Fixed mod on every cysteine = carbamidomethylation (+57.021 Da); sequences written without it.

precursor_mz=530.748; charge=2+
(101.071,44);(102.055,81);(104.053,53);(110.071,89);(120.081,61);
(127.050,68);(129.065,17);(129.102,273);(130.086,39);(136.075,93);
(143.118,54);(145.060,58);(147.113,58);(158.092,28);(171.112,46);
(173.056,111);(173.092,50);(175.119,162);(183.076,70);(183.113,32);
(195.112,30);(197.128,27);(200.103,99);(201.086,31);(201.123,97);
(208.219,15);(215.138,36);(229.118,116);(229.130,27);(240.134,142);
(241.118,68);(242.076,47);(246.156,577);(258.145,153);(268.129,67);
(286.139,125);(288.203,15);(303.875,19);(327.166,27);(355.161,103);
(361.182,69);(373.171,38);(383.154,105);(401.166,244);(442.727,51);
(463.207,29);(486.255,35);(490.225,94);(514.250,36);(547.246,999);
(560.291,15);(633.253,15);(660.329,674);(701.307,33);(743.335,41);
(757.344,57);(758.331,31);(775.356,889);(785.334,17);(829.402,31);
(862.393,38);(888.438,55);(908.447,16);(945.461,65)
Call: N[+0.9840]GLDLGEDAR, 0.99
Modified residues: deamidation on N1
Elemental formula: C42H69N13O19
Theoretical neutral mass: 1059.4833 Da
Matched intensity: 73%
Backbone bonds with an ion: 9 of 9
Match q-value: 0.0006
From protein: Myosin-binding protein C, cardiac-type (MYBPC3, Q14896)
Position in protein: 1217-1226
Stretches of unproven order: none
Peak assignments: y1 = 175.119, y2 = 246.156, y3 = 361.182, y4 = 490.225, y5 = 547.246, y6 = 660.329, y7 = 775.356, y8 = 888.438, y9 = 945.461, b2 = 173.056, b3 = 286.139, b4 = 401.166, b5 = 514.250, y1-17 = 158.092, y2-17 = 229.130, y7-18 = 757.344, y7-17 = 758.331, b3-18 = 268.129, b4-18 = 383.154, a2 = 145.060, a3 = 258.145, a4 = 373.171, a5 = 486.255, int GL-28 = 143.118, int GL = 171.112, int LD-28 = 201.123, int LD = 229.118, imm. E = 102.055

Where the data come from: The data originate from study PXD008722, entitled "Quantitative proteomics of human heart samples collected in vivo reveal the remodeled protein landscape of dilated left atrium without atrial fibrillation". The origin of the sample is Homo sapiens. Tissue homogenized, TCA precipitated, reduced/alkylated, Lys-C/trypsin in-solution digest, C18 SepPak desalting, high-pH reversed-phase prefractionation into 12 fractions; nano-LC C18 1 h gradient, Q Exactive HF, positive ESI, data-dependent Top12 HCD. Sample details: material: right atrium biopsy; clinical group: mitral valve regurgitation; fraction: 8. Digestion protease: trypsin. Fragmentation used: HCD.